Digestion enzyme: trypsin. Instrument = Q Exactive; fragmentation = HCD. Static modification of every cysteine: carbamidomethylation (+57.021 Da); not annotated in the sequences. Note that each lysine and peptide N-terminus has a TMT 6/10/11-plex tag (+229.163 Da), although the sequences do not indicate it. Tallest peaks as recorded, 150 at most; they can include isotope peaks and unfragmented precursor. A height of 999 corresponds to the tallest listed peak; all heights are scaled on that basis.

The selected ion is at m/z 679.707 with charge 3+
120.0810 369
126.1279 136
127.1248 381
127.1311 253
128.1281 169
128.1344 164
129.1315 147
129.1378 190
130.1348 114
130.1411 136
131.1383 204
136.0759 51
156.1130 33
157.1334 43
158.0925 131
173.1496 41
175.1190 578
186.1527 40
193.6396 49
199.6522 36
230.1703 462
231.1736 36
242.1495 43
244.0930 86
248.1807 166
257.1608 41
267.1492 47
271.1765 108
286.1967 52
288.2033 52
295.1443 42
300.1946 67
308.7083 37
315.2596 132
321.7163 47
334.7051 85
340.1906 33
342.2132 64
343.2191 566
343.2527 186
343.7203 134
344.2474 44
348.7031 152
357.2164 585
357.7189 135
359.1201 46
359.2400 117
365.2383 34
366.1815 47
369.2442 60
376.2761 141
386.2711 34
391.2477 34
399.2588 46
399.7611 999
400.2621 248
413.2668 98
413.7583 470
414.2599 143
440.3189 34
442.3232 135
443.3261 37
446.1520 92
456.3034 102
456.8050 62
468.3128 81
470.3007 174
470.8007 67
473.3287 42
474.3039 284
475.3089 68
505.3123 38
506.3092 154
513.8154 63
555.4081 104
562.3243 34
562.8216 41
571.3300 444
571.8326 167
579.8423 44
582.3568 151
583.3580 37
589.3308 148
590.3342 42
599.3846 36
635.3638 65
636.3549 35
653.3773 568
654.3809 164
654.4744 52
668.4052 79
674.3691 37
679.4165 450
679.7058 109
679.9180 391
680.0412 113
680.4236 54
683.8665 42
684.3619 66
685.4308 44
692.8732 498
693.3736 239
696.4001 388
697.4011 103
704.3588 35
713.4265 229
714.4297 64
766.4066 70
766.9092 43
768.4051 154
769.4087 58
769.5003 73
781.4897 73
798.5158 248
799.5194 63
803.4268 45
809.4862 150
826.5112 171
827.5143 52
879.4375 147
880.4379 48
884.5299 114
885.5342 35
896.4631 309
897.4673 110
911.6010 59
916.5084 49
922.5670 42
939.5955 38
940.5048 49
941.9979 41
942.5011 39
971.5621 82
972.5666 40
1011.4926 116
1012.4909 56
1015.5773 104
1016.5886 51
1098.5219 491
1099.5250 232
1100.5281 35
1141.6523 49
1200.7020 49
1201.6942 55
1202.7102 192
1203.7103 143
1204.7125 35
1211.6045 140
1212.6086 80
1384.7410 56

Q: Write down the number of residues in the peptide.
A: The peptide has 15 residues.

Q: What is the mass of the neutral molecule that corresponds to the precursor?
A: The m/z less the proton mass (1.00728), all multiplied by 3, is 2036.099 Da.

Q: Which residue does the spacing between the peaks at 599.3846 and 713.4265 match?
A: That is a gap of 114.0419, so it matches asparagine (N) (residue mass 114.0429).

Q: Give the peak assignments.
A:
- 175.1190: y1 +R
- 288.2033: y2 +L
- 359.2400: y3 +A
- 506.3092: y4 +F
- 653.3773: y5 +F
- 768.4051: y6 +D
- 896.4631: y7 +Q
- 1011.4926: y8 +D
- 1098.5219: y9 +S
- 1211.6045: y10 +I
- 386.2711: b1 +R
- 193.6396: b1^2
- 599.3846: b3 +VN
- 300.1946: b3^2
- 713.4265: b4 +N
- 357.2164: b4^2
- 826.5112: b5 +L
- 413.7583: b5^2
- 939.5955: b6 +I
- 470.3007: b6^2
- 513.8154: b7^2 +S
- 1141.6523: b8 +D
- 571.3300: b8^2
- 635.3638: b9^2 +Q
- 1384.7410: b10 +D
- 692.8732: b10^2
- 766.4066: b11^2 +F
- 158.0925: y1-17
- 271.1765: y2-17
- 342.2132: y3-17
- 636.3549: y5-17
- 879.4375: y7-17
- 468.3128: b2-17
- 582.3568: b3-17
- 696.4001: b4-17
- 348.7031: b4-17^2
- 809.4862: b5-17
- 922.5670: b6-17
- 562.3243: b8-18^2
- 562.8216: b8-17^2
- 683.8665: b10-18^2
- 684.3619: b10-17^2
- 685.4308: a4
- 798.5158: a5
- 911.6010: a6
- 679.7058: parent^3
- 244.0930: internal-DQ
- 267.1492: internal-FF-28
- 295.1443: internal-FF
- 359.1201: internal-DQD
- 366.1815: internal-FFA
- 446.1520: internal-SDQD
- 120.0810: imm. F
- 230.1703: cleaved tag
- 126.1279: tag reporter
- 127.1248: tag reporter
- 127.1311: tag reporter
- 128.1281: tag reporter
- 128.1344: tag reporter
- 129.1315: tag reporter
- 129.1378: tag reporter
- 130.1348: tag reporter
- 130.1411: tag reporter
- 131.1383: tag reporter
- 231.1736: cleaved tag 13C
- 357.7189: b4^2 13C
- 414.2599: b5^2 13C
- 470.8007: b6^2 13C
- 571.8326: b8^2 13C
- 583.3580: b3-17 13C
- 654.3809: y5 13C
- 680.0412: parent^3 13C
- 693.3736: b10^2 13C
- 697.4011: b4-17 13C
- 714.4297: b4 13C
- 766.9092: b11^2 13C
- 769.4087: y6 13C
- 799.5194: a5 13C
- 827.5143: b5 13C
- 880.4379: y7-17 13C
- 897.4673: y7 13C
- 1012.4909: y8 13C
- 1099.5250: y9 13C
- 1100.5281: y9 13C2
- 1212.6086: y10 13C

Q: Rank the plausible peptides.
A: RVNNLISDQDFFALR (prob. 99%)

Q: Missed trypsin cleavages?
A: 1: after R1.